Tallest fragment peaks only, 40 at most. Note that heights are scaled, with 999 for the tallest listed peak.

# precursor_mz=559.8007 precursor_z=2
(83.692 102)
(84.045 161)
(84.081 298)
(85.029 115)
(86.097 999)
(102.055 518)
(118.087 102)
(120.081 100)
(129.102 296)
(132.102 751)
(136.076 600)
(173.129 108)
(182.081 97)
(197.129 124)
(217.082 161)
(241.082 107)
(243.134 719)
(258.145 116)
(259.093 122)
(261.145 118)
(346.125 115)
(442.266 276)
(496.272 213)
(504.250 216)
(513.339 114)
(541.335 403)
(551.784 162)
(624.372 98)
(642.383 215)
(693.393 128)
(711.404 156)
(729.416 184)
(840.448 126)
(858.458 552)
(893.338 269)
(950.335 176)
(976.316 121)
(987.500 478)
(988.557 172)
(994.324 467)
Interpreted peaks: y1 (132.10), y2 (261.15), b2 (258.15), b4 (442.27), b5 (541.34), b6 (642.38), b7 (729.42), b8 (858.46), b9 (987.50), y2-H2O (243.13), b6-H2O (624.37), b7-H2O (711.40), b8-H2O (840.45), a5 (513.34), int SE (217.08), int EE-H2O (241.08), int EE (259.09), int SEE (346.13), immonium E-H2O (84.05), immonium K-NH3 (84.08), immonium L/I (86.10), immonium E (102.06)
Assignment: KEAIVTSEEL
Assignment confidence: secure, 99%
Runners-up: none in contention
Modifications: none | Elemental formula: C48H83N11O19 | Calculated monoisotopic mass: 1117.5867 Da | Error: +0.2 ppm | Bond coverage: 7 of 9 | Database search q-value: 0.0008 | Protein: Spectrin alpha chain, non-erythrocytic 1 (SPTAN1, Q13813) | Protein's organism: Homo sapiens | Residues the ladder does not order: K1-E2, A3-I4

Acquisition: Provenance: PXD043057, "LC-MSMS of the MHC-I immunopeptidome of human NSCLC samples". This sample is of Homo sapiens origin. The peptides under study were measured in the absence of a protease digestion step. Run on orbitrap.